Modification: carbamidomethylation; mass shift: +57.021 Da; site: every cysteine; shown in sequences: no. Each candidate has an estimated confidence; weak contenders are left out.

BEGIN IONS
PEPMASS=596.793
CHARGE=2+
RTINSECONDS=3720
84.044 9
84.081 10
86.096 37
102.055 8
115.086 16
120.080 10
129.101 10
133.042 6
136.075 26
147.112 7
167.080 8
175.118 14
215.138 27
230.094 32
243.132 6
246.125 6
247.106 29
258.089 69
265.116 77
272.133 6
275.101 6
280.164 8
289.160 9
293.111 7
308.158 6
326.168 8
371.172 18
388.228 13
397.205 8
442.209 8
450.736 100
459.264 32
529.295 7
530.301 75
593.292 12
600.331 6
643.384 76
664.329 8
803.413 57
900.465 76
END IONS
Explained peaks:
ion	m/z
imm E-H2O	84.04
imm L/I	86.10
a1	102.06
imm C(cam)	133.04
imm Y	136.08
y1	175.12
internal-PC-CO	230.09
internal-PC	258.09
a2	265.12
y2-NH3	272.13
b2-H2O	275.10
y2	289.16
b2	293.11
internal-PCL	371.17
y3	388.23
internal-PCLA	442.21
y8++	450.74
y4	459.26
y5	530.30
y6	643.38
y7	803.41
y8	900.47
Proposed peptide: EYPCLAAVNR
Estimated confidence: very high, 99%
Modifications: only the fixed ones; Chemical formula: C51H81N15O16S; Calculated monoisotopic mass: 1191.5706 Da; Bonds covered: 8 of 9; Species: Sparus aurata; Neutral mass: 1191.571 Da; Order not fixed by the main ion series: E1-Y2

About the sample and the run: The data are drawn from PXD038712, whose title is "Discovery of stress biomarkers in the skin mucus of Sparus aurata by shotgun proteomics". Sample: Sparus aurata. Conditions of this sample: material: skin mucus; treatment: repeated net-handling. Enzymatic digestion was performed using trypsin. Note that the instrument was Q Exactive.